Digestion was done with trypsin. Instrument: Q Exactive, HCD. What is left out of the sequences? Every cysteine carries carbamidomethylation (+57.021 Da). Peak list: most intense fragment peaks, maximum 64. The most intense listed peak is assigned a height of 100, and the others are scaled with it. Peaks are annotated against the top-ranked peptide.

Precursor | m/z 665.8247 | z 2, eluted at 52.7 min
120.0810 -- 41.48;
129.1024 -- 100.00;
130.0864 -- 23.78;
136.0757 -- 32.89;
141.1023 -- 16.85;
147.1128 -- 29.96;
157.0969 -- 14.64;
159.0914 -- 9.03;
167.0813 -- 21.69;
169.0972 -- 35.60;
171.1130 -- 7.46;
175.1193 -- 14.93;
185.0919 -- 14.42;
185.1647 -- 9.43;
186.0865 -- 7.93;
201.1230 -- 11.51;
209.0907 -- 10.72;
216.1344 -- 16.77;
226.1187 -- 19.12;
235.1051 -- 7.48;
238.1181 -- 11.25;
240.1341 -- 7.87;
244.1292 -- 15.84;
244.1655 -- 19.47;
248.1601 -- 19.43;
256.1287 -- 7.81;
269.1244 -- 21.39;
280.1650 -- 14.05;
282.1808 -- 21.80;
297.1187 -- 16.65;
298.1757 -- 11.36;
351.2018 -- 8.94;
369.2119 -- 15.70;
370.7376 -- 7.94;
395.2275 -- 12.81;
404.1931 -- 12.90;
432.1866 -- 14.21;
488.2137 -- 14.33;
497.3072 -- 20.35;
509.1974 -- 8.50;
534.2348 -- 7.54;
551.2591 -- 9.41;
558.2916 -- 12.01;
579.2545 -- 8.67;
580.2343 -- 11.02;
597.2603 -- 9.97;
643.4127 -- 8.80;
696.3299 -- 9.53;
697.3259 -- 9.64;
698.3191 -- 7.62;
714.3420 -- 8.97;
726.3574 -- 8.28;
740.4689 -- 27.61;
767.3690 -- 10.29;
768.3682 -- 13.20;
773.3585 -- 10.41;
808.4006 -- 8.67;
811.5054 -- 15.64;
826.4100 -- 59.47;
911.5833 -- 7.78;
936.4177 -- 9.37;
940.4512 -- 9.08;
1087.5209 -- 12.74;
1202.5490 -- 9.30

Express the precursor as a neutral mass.
(m/z − 1.00728) × 2 = 1329.635 Da.

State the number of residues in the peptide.
The peptide has 11 residues.

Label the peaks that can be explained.
m/z 120.0810: Imm-F
m/z 129.1024: y1-H2O
m/z 130.0864: y1-NH3
m/z 136.0757: Imm-Y
m/z 147.1128: y1
m/z 216.1344: a2
m/z 226.1187: b2-H2O
m/z 244.1292: b2
m/z 248.1601: y2
m/z 269.1244: int(NPG)
m/z 395.2275: y3
m/z 432.1866: int(PGNY)
m/z 488.2137: b4-NH3
m/z 558.2916: y4
m/z 579.2545: int(PGNYF)
m/z 773.3585: b7
m/z 808.4006: y7-H2O
m/z 826.4100: y7
m/z 936.4177: b8
m/z 940.4512: y8
m/z 1087.5209: y9
m/z 1202.5490: y10

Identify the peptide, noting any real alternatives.
KN[+0.9840]FNPGNYFTK
Estimated probability: 99%

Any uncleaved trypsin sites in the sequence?
1 found, after K1.

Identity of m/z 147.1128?
The peak at m/z 147.1128 belongs to y1, i.e. the last residue (K), charge 1+.

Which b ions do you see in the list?
b2, b7 and b8.

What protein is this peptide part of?
Semenoclotin (Q62216), residues 353 to 363 (other genes whose proteins hold it: 1).